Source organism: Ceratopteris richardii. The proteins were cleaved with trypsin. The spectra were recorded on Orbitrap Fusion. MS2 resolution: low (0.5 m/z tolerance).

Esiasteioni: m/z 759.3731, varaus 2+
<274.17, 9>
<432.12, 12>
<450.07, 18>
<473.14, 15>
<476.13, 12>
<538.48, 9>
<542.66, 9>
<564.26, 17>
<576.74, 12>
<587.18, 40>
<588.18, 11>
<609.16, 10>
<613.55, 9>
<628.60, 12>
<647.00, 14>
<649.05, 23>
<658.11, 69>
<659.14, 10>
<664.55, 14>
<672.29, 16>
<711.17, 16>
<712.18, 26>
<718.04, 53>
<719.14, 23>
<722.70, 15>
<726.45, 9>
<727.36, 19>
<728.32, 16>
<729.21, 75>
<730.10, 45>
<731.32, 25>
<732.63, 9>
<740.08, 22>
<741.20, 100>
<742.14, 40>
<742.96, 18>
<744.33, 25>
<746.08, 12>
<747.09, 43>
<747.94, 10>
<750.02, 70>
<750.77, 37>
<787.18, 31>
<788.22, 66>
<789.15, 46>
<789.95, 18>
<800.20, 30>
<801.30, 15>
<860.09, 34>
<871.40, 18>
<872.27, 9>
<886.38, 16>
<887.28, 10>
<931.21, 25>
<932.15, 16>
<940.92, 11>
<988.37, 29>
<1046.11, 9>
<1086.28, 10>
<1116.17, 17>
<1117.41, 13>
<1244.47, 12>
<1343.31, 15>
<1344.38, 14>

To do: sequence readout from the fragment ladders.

Precursor neutral mass is 1516.732 Da (m/z 759.3731, charge state 2+).

Stepping through the y ions from the C-terminus, beginning from water plus a proton (19.018):
y? 473.14: +454.12 = a gap, left open
y? 587.18: +114.04 = N
y? 658.11: +70.93 = A
y? 729.21: +71.10 = A
y? 800.20: +70.99 = A
y? 871.40: +71.20 = A
y? 1086.28: +214.88 = a gap (could be K/Q + S, or N + T, in either order)
Beyond the last y ion, up to the whole peptide (MH+): 431.46 = a gap, left open

Series: b; read from: N-terminus; start: a proton (1.007):
b? 432.12: +431.11 = a gap, left open
b? 647.00: +214.88 = a gap (could be K/Q + S, or N + T, in either order)
b? 718.04: +71.04 = A
b? 860.09: +142.05 = possibly A + A
b? 931.21: +71.12 = A
b? 1116.17: +184.96 = a gap (could be A + N, or G + K/Q, in either order)
b? 1244.47: +128.30 = K/Q
b? 1343.31: +98.84 = V
Going from the last b ion to the whole peptide (MH+ minus water): 156.42 = R

Joining the ladders at b 1116.17 and y 473.14: 70.56 = A

Reading, N- to C-terminus: [gap 431.11][gap 214.88]AAAANA(K/Q)VR (unresolved stretches are given as masses).

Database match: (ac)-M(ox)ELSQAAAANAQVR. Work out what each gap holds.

(ac)-M(ox)EL accounts for the 431.11 gap (calc. 431.173).
SQ accounts for the 214.88 gap (calc. 215.091).
The peptide's calculated mass is 1516.730 Da.

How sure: secure
Fragment annotation:
473.14: y4+
587.18: y5+
658.11: y6+
729.21: y7+
800.20: y8+
871.40: y9+
1086.28: y11+
432.12: b3+
647.00: b5+
718.04: b6+
860.09: b8+
931.21: b9+
1116.17: b11+
1244.47: b12+
1343.31: b13+
712.18: y7-NH3+
750.02: precursor-H2O++
588.18: y5+ isotope
659.14: y6+ isotope
719.14: b6+ isotope
730.10: y7+ isotope
801.30: y8+ isotope
872.27: y9+ isotope
932.15: b9+ isotope
1344.38: b13+ isotope